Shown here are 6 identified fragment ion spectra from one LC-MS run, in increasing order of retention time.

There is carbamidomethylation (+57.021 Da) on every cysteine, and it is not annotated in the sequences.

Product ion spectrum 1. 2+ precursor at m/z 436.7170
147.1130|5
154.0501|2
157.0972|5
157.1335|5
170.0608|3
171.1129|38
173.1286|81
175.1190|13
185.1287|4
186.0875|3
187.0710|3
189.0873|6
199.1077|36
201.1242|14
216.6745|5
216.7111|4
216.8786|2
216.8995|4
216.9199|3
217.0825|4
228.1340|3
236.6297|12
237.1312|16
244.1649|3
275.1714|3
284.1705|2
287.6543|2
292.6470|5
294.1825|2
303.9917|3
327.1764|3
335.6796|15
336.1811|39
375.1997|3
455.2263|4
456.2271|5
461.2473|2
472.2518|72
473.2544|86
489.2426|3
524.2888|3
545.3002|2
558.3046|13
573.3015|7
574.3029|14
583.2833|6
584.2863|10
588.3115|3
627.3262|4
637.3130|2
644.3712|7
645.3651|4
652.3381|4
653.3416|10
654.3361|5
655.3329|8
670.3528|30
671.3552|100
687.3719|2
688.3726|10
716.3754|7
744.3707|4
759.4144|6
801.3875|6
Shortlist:
1) AGGEPWGAK: probable, 90%
Annotated peaks:
| m/z | ion |
|---|---|
| 201.1242 | y2-NH3 |
| 558.3046 | y5 |
| 801.3875 | y8 |
| 147.1130 | y1 |
| 744.3707 | y7 |
| 275.1714 | y3 |
| 186.0875 | b3 |
| 461.2473 | y4 |

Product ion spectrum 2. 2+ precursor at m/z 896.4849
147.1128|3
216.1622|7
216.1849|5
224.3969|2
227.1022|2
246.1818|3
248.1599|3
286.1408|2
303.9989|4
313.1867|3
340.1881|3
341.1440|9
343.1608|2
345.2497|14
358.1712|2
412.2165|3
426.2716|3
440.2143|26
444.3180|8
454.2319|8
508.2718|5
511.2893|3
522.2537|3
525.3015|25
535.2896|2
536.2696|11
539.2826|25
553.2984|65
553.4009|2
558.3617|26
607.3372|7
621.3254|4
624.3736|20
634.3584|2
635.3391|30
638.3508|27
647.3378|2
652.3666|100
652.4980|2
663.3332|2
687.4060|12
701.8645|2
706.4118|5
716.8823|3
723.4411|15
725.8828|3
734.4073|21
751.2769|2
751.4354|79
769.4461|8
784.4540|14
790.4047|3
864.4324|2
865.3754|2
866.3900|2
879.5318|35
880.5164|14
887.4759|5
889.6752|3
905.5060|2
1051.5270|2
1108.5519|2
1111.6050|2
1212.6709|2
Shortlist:
1) VLEHTTHTLLAGEAATK: probable, 90%
Annotated peaks:
| m/z | ion |
|---|---|
| 887.4759 | p-H2O++ |
| 725.8828 | y14++ |
| 147.1128 | y1 |
| 790.4047 | y15++ |
| 716.8823 | y14-H2O++ |
| 248.1599 | y2 |
| 1212.6709 | y12 |
| 1111.6050 | y11 |
| 647.3378 | y7 |
| 663.3332 | b6-H2O |
| 701.8645 | b13++ |

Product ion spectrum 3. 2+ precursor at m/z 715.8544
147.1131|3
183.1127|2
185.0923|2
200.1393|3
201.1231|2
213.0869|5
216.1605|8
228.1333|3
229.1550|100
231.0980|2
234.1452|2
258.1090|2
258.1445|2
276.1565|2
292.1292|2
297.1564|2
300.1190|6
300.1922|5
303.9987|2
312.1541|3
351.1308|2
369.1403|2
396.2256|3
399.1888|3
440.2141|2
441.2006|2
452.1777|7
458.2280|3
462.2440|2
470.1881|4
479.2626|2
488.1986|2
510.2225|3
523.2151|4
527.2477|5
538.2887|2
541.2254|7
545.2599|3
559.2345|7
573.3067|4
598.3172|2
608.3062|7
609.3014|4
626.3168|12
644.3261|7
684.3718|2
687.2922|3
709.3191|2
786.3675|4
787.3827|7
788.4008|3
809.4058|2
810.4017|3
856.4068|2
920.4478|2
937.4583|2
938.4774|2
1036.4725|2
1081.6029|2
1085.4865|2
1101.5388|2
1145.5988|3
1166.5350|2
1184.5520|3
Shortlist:
1) QVTESVPDSSTAPL: confident, 99%
Annotated peaks:
| m/z | ion |
|---|---|
| 229.1550 | y2 |
| 626.3168 | b6-H2O |
| 787.3827 | y8 |
| 644.3261 | b6 |
| 559.2345 | internal-PDSSTA |
| 300.1190 | internal-PDS |
| 213.0869 | internal-PD |
| 527.2477 | b5-H2O |
| 300.1922 | y3 |
| 200.1393 | a2 |
| 458.2280 | b4 |
| 312.1541 | b3-NH3 |
| 228.1333 | b2 |
| 545.2599 | b5 |
| 1184.5520 | b12-H2O |
| 399.1888 | internal-SVPD |
| 185.0923 | internal-PD-CO |
| 856.4068 | b8 |
| 183.1127 | internal-VT-H2O |
| 441.2006 | b4-NH3 |
| 231.0980 | internal-TE |
| 201.1231 | internal-VT |
| 440.2141 | b4-H2O |
| 488.1986 | internal-PDSST |

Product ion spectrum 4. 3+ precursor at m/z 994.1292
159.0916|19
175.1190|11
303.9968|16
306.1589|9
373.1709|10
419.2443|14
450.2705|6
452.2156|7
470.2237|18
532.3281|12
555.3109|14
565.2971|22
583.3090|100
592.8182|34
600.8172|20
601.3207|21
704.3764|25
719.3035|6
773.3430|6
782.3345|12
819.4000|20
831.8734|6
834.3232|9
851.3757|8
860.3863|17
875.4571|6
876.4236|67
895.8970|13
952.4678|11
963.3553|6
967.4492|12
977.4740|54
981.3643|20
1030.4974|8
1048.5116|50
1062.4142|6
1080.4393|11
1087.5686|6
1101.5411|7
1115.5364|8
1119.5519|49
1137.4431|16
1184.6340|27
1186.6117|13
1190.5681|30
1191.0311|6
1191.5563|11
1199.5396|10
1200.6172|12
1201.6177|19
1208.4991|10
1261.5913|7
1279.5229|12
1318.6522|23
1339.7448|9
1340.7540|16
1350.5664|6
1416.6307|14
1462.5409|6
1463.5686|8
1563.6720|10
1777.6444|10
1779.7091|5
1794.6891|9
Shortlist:
1) IGDSPIPGSGAYADDM[Oxidation]VGAAAATGDGDILMR: confident, 99%
Annotated peaks:
| m/z | ion |
|---|---|
| 583.3090 | b6 |
| 876.4236 | y8 |
| 977.4740 | y9 |
| 1048.5116 | y10 |
| 1119.5519 | y11 |
| 704.3764 | y6 |
| 1318.6522 | y14 |
| 565.2971 | b6-H2O |
| 819.4000 | y7 |
| 470.2237 | b5 |
| 1416.6307 | b15 |
| 555.3109 | a6 |
| 419.2443 | y3 |
| 532.3281 | y4 |
| 175.1190 | y1 |
| 952.4678 | b11 |
| 373.1709 | b4 |
| 1199.5396 | y25++ |
| 1563.6720 | b16 |
| 306.1589 | y2 |
| 1115.5364 | b12 |
| 1030.4974 | y10-H2O |
| 452.2156 | b5-H2O |
| 1101.5411 | y11-H2O |
| 1191.0311 | y25-NH3++ |
| 831.8734 | y17-NH3++ |

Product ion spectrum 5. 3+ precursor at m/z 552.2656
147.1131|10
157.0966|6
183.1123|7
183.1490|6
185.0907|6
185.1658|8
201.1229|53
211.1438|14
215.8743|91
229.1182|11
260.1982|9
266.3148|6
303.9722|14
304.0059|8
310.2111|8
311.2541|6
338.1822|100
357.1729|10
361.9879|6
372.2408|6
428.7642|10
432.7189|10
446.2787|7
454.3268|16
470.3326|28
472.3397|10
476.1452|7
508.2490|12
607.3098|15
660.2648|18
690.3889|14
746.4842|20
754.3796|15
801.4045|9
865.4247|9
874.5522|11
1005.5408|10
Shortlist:
1) CGEEIALQFVDM[Oxidation]VK: probable, 90%
Annotated peaks:
| m/z | ion |
|---|---|
| 660.2648 | b6 |
| 754.3796 | y6 |
| 607.3098 | y5 |
| 508.2490 | y4 |
| 432.7189 | y7-H2O++ |
| 147.1131 | y1 |
| 476.1452 | b4 |

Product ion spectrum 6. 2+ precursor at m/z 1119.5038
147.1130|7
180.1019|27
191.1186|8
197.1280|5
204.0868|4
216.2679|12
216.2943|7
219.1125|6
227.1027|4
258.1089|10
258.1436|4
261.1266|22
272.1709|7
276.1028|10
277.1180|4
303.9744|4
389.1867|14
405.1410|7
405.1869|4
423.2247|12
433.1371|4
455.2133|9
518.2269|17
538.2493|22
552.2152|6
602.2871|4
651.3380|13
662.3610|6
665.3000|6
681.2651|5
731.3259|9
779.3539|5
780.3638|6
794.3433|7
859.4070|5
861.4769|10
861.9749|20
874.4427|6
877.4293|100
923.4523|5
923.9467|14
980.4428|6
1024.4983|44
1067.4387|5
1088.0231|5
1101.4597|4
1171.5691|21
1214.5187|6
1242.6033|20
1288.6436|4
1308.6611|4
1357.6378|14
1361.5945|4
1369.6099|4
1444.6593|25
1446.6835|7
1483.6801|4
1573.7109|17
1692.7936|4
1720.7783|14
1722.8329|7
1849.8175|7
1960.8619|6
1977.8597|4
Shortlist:
1) IM[Oxidation]QEFESDAFFPEIDFEK: confident, 99%
Annotated peaks:
| m/z | ion |
|---|---|
| 877.4293 | y7 |
| 1024.4983 | y8 |
| 1444.6593 | y12 |
| 538.2493 | y4 |
| 261.1266 | b2 |
| 1171.5691 | y9 |
| 1242.6033 | y10 |
| 518.2269 | b4 |
| 1573.7109 | y13 |
| 1720.7783 | y14 |
| 389.1867 | b3 |
| 1357.6378 | y11 |
| 651.3380 | y5 |
| 423.2247 | y3 |
| 258.1089 | internal-QE |
| 276.1028 | internal-M[Oxidation]Q |
| 731.3259 | internal-PEIDFE |
| 455.2133 | internal-PEID |
| 191.1186 | internal-AF-CO |
| 1849.8175 | y15 |
| 147.1130 | y1 |
| 794.3433 | b6 |
| 665.3000 | b5 |
| 219.1125 | internal-AF |
| 1960.8619 | y16-NH3 |
| 980.4428 | y16-H2O++ |
| 1214.5187 | b10 |
| 552.2152 | internal-M[Oxidation]QEF |
| 859.4070 | y7-H2O |
| 1067.4387 | b9 |
| 197.1280 | b2-CH4SO |
| 1977.8597 | y16 |
| 227.1027 | internal-PE |
| 258.1436 | y2-H2O |
| 1361.5945 | b11 |
| 277.1180 | internal-EF |
| 602.2871 | internal-PEIDF |

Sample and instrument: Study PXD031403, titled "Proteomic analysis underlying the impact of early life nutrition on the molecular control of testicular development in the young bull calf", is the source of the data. The sample under study is from Bos taurus. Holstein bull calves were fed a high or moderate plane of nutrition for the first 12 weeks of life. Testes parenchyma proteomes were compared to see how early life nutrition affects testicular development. Recorded for this sample: material: testes parenchyma. Cleaved with trypsin. Run on Q Exactive, fragmented with HCD.